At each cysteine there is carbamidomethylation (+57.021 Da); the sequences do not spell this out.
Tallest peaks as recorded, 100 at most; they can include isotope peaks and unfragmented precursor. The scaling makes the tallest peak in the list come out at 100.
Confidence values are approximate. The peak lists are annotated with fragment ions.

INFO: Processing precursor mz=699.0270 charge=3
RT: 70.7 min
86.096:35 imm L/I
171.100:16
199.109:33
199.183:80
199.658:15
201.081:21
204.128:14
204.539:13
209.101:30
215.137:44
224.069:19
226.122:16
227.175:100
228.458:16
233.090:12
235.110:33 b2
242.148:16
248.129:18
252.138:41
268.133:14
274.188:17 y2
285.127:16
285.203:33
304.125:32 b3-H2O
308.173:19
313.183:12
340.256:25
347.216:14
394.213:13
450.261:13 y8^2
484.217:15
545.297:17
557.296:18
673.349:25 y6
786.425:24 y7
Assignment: FSSFGNLSSPTAILGNPMVR
Reliability: 75%
Precursor neutral mass: 2094.059 Da

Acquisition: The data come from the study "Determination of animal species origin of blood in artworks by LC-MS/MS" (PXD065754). The sample: extract: tryptic peptide digest. Protease used: trypsin. Measurements were performed with timsTOF HT as the instrument.